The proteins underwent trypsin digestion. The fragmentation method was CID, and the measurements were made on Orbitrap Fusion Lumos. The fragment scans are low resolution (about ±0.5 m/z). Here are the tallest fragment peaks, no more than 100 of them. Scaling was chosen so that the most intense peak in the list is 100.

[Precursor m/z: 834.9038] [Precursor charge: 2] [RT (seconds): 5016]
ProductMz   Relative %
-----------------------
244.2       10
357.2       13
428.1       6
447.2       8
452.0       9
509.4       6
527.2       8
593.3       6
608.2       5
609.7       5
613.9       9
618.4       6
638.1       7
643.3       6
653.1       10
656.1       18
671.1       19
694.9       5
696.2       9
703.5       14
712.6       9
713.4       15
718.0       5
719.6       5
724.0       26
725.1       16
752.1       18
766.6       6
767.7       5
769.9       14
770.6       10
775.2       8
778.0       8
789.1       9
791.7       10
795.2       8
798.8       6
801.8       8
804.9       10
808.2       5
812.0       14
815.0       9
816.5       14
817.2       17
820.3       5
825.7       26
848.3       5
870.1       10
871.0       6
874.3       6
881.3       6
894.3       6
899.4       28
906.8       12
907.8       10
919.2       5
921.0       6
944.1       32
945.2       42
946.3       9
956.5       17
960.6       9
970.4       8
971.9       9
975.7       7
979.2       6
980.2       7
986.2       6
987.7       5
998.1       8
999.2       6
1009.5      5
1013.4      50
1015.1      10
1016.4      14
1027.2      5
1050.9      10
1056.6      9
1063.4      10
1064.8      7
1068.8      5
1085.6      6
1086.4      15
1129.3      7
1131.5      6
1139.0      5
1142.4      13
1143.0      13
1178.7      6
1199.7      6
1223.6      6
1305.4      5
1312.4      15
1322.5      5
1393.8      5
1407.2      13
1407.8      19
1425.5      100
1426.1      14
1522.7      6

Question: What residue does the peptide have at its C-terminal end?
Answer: Lysine, i.e. K.

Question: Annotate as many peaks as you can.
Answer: 244.2 y2 +PK, 357.2 y3 +L, 428.1 y4 +A, 671.1 y7 +GSV, 899.4 y9 +PM, 956.5 y10 +G, 1013.4 y11 +G, 1305.4 y13 +YE, 656.1 b5, 713.4 b6 +G, 1312.4 b13, 1425.5 b14 +L, 1522.7 b15 +P, 881.3 y9-H2O, 638.1 b5-H2O, 752.1 b7-H2O, 980.2 b9-H2O, 527.2 y5 or b4, 1142.4 b11 or y12, 825.7 precursor-H2O^2

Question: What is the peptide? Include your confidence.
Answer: DFTYEGGPMGSVALPK
Confidence: 0.99

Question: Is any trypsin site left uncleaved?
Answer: No.

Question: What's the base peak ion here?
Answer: m/z 1425.5 is labelled b14, which refers to the first 14 residues (DFTYEGGPMGSVAL), charge 1+.

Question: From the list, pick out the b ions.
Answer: b5, b6, b13, b14 and b15.

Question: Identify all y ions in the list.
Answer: y2, y3, y4, y7, y9, y10, y11 and y13.